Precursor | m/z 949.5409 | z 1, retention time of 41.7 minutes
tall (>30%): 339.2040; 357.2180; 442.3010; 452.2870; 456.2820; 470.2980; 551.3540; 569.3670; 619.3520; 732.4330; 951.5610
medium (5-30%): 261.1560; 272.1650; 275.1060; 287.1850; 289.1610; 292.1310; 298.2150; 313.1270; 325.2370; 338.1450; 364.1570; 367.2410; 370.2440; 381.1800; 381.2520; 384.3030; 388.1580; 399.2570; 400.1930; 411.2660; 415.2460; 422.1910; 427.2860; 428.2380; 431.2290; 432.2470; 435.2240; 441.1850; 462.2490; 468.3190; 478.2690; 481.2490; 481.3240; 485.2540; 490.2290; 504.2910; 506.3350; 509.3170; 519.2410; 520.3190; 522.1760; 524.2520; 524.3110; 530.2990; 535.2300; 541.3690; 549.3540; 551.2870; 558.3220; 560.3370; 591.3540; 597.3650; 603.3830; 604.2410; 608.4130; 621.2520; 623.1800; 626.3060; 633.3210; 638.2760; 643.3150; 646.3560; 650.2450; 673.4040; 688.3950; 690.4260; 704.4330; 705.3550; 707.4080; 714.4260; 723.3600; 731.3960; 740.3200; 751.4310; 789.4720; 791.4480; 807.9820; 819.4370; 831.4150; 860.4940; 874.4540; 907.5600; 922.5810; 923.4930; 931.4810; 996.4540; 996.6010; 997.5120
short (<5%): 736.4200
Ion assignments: {"381.18": "y3", "551.29": "y5", "723.36": "y7", "298.22": "b3", "399.26": "b4", "470.30": "b5", "569.37": "b6", "732.43": "b7", "860.49": "b8", "705.36": "y7-H2O", "819.44": "y8-NH3", "381.25": "b4-H2O", "452.29": "b5-H2O", "551.35": "b6-H2O", "714.43": "b7-H2O", "442.30": "a5", "541.37": "a6", "704.43": "a7", "272.17": "internal TAV", "357.22": "internal LATA", "435.22": "internal TAVY"}
Candidate: ILATAVYQA (high)
Calculated monoisotopic mass: 948.5280 Da
Mass error: +5.9 ppm
Share of listed intensity explained: 38%
Protein match: Mediator of RNA polymerase II transcription subunit 4 (MED4, Q9NPJ6)
Location: 120-128
Protein's organism: Homo sapiens
Measured neutral mass: 948.534 Da

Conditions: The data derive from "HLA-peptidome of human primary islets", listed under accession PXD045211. The sample was sourced from Homo sapiens. Sample conditions: material: pancreatic islets; clinical group: non-diabetic donor; treatment: none (untreated); extract: HLA class I-bound peptides (W6/32 immunoprecipitation). Keep in mind that nobody digested this sample with a protease before measuring it. The data come from timsTOF SCP.